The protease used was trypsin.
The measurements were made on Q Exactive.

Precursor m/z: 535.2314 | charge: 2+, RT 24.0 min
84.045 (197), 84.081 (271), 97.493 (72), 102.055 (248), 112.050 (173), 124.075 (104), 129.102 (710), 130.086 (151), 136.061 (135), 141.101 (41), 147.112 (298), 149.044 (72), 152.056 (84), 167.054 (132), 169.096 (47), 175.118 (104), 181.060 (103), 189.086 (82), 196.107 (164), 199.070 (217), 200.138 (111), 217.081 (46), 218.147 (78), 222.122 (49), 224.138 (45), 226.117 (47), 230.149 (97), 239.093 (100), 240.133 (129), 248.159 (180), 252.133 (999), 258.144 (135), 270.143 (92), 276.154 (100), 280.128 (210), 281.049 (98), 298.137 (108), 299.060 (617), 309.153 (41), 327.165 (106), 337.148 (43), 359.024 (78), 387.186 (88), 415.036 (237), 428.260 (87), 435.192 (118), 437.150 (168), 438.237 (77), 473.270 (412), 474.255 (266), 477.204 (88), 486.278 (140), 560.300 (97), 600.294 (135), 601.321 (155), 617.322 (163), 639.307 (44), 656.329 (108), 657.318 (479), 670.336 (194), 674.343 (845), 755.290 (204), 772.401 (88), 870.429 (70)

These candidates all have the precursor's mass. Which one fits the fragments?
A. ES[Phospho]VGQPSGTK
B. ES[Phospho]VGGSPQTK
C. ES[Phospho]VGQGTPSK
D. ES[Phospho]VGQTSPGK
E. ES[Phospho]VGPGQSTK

B
b and y ion matches: 4 for A, 6 for B, 3 for C, 3 for D and 4 for E.

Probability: 99%
Fragment matches: y_1 +K at 147.11, y_2 +T at 248.16, y_4 +PQ at 473.27, y_5 +S at 560.30, y_6 +G at 617.32, y_7 +G at 674.34, y_1-H2O at 129.10, y_1-NH3 at 130.09, y_2-H2O at 230.15, y_6-NH3 at 600.29, y_7-H2O at 656.33, y_7-NH3 at 657.32, b_2-H3PO4 at 199.07, b_3-H3PO4 at 298.14, a_1 at 102.06, int. PQT-H2O at 309.15, int. PQT at 327.17, imm E-H2O at 84.05, imm K-NH3 at 84.08